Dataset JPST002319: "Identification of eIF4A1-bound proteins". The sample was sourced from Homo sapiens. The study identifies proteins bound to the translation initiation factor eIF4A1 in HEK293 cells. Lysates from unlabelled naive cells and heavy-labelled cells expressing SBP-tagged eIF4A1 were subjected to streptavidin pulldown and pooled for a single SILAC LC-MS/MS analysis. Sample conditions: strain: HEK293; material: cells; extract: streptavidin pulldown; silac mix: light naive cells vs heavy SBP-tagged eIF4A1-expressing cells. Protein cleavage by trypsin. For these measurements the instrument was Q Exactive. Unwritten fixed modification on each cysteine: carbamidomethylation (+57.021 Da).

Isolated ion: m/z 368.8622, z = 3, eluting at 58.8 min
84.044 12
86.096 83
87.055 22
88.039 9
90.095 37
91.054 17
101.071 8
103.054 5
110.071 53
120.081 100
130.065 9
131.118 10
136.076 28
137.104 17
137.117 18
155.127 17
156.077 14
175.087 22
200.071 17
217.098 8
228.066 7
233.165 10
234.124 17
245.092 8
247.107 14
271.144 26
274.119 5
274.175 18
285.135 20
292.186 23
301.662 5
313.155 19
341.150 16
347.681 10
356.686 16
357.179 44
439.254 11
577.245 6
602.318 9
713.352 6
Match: NFIQYFHK[+8.0142]
Posterior probability: 99%
Modified residues: a heavy SILAC label on K8 | Chemical formula: C48[13C]6H73N11[15N]2O12 | Theoretical neutral mass: 1103.5644 Da | Precursor mass error: +0.4 ppm | Bonds covered: 4 of 7 | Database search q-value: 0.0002 | From protein: Eukaryotic translation initiation factor 3 subunit L (EIF3L, Q9Y262) | Location: 54-61 | Protein's organism: Homo sapiens | Residues whose order the peaks leave open: N1-Q4
Ions assigned:
  120.081 imm. F
  86.096 imm. L/I
  110.071 imm. H
  357.179 y5-NH3(2+)
  136.076 imm. Y
  292.186 y2
  87.055 a1
  285.135 internal FH
  274.175 y2-H2O
  137.117 y1-H2O
  155.127 y1
  234.124 a2
  84.044 imm. Q-NH3
  439.254 y3
  602.318 y4
  245.092 b2-NH3
  101.071 imm. Q
  713.352 y5-NH3
  301.662 y4(2+)